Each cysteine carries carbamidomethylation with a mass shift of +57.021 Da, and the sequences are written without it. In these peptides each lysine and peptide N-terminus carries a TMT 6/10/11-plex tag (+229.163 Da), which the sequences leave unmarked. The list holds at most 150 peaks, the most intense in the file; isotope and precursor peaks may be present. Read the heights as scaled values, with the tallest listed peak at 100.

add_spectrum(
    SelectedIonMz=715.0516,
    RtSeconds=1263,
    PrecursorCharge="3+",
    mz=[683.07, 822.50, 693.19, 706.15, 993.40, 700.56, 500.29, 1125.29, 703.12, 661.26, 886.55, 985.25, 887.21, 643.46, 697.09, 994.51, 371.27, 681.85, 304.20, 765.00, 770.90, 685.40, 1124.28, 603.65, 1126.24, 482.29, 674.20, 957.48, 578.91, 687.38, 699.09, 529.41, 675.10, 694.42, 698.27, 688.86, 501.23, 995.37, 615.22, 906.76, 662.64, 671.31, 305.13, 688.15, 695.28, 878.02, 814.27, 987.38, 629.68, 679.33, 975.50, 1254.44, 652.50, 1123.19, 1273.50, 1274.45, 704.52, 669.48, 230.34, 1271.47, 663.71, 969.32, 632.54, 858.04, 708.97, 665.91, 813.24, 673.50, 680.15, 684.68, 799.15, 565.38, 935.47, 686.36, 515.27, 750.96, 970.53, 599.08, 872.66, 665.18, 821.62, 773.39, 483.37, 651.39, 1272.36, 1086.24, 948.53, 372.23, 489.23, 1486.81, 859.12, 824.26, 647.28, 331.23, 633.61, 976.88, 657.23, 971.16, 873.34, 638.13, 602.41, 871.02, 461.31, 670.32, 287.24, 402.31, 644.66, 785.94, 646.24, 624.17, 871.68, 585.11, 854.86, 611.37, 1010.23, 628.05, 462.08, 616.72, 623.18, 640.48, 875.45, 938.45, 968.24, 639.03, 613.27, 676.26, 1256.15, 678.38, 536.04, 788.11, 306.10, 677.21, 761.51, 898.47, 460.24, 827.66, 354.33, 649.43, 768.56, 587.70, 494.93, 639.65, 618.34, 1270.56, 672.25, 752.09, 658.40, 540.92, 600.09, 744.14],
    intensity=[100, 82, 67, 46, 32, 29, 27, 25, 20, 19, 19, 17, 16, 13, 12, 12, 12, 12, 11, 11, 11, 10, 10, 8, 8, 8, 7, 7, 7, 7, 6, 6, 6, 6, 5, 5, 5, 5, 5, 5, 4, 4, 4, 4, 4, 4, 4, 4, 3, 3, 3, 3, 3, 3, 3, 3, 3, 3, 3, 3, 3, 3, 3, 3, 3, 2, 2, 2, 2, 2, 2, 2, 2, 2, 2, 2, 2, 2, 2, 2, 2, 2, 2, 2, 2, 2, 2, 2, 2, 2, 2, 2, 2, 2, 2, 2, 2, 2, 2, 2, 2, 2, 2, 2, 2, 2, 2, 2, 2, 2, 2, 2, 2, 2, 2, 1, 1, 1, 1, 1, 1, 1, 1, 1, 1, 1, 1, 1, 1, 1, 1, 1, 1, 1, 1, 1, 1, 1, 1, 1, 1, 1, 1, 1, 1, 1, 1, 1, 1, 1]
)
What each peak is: 371.27 -> y3 +PVR, 500.29 -> y4 +E, 987.38 -> y8, 770.90 -> y11^2 +PKV, 578.91 -> b7^2, 643.46 -> b8^2 +E, 765.00 -> b10^2 +NE, 822.50 -> b11^2 +D, 887.21 -> b12^2 +E, 985.25 -> b14^2 +PV, 700.56 -> b5 or b9^2, 372.23 -> y3 M+1, 501.23 -> y4 M+1
Interpretation: TASNPKVENEDEPVR, 99%
Modifications: only the fixed ones | Explained intensity: 25% | Bond coverage: 7 of 14 | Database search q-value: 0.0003 | Taxon: Homo sapiens

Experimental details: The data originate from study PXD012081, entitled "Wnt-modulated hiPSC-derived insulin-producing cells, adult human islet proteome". The sample was taken from Homo sapiens. Sample details: run type: fraction series; material: hiPSC-derived pancreatic endocrine cells and adult pancreatic islets (mixed in TMT pool); extract: basic pH reversed-phase peptide fraction. Digestion of the proteins employed trypsin. Mass spectrometer Orbitrap Fusion, fragmentation CID. Fragment tolerance: 0.5 m/z.